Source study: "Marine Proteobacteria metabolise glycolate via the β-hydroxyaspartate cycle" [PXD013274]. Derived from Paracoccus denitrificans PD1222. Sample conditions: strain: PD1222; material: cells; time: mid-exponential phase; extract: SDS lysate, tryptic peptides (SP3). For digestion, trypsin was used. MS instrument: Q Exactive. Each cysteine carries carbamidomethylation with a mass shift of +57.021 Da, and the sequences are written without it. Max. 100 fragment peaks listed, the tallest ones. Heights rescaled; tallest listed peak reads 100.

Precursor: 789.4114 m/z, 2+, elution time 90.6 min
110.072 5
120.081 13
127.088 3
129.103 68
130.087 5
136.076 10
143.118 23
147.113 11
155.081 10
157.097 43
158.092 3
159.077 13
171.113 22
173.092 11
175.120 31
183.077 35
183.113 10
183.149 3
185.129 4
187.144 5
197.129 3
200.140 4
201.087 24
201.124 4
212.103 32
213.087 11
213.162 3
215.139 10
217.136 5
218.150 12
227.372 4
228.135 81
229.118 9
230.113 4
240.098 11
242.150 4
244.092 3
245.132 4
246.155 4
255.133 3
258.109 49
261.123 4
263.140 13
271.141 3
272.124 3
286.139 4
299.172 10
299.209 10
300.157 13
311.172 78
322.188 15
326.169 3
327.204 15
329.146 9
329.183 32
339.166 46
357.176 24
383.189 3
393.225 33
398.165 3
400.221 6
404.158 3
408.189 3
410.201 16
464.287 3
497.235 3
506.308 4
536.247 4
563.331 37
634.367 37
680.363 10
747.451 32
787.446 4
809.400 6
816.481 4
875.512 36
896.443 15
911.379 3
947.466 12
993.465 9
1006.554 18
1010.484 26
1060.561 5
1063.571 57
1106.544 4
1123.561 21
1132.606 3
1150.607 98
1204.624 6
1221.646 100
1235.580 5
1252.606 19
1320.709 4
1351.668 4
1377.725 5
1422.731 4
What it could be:
#1 EAGVASGMQLAGIAFR, probability 99%
Modified residues: none
Theoretical neutral mass: 1576.8032 Da
Precursor error: +3.2 ppm
Explained intensity: 68%
Cleavages seen: 14 of 15
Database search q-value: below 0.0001
Organism: Paracoccus denitrificans
Residues whose order the peaks leave open: E1-A2
Annotation: {"1221.646": "y12", "1150.607": "y11", "228.135": "internal AGV", "129.103": "internal GV-CO", "1063.571": "y10", "258.109": "b3", "339.166": "b4-H2O", "157.097": "internal GV", "634.367": "y6", "563.331": "y5", "875.512": "y8", "183.077": "b2-H2O", "393.225": "y3", "329.183": "a4", "747.451": "y7", "175.120": "y1", "357.176": "b4", "201.087": "b2", "143.118": "internal VA-CO", "171.113": "internal VA", "1006.554": "y9", "410.201": "b5-H2O", "322.188": "y2", "159.077": "internal AS", "120.081": "imm(F)", "173.092": "a2", "240.098": "b3-H2O", "680.363": "y14-H2O++", "299.172": "internal AGVA", "1204.624": "y12-NH3", "1377.725": "y14", "506.308": "y4", "230.113": "a3", "242.150": "internal QL", "1320.709": "y13", "185.129": "internal LA", "404.158": "internal SGMQ", "497.235": "b6-H2O", "158.092": "y1-NH3"}